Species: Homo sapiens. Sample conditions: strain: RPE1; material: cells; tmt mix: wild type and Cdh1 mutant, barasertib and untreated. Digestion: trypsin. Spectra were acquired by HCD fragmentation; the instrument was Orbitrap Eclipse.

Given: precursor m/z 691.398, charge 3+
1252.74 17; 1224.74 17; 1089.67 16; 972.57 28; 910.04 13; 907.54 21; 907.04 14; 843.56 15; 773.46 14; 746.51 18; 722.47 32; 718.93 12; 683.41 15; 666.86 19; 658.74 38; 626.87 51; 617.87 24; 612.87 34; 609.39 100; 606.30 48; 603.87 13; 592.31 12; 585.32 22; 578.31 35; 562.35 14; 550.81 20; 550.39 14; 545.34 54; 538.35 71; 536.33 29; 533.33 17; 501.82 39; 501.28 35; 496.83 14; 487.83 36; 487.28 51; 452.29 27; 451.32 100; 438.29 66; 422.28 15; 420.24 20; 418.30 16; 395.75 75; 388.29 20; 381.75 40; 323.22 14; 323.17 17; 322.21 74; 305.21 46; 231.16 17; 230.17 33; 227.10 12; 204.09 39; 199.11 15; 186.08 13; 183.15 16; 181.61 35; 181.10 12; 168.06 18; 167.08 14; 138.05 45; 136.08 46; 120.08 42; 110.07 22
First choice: (tmtpro)-RLS(ph)FLVSYIASK(tmtpro) (99%)
Mods: a TMTpro tag on the N-terminus, phosphorylation on S3 and a TMTpro tag on K12; Matched intensity: 52%; Bonds covered: 7 of 11; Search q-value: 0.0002; Organism: Homo sapiens; Order taken from the database: L2-L5, S7-Y8
Peak annotations: 120.08 = Imm-F; 136.08 = Imm-Y; 231.16 = b1²⁺; 305.21 = whole tag; 322.21 = b3-H3PO4²⁺; 395.75 = b4-H3PO4²⁺; 451.32 = y1; 452.29 = b5-H3PO4²⁺; 501.28 = b5²⁺; 501.82 = b6-H3PO4²⁺; 538.35 = y2; 545.34 = b7-H3PO4²⁺; 550.81 = b6²⁺; 585.32 = b7-H2O²⁺; 609.39 = y3; 626.87 = b8-H3PO4²⁺; 658.74 = precursor-H3PO4³⁺; 666.86 = b8-H2O²⁺; 683.41 = b9-H3PO4²⁺; 718.93 = b10-H3PO4²⁺; 722.47 = y4; 972.57 = y6; 1089.67 = b7-H3PO4; 1252.74 = b8-H3PO4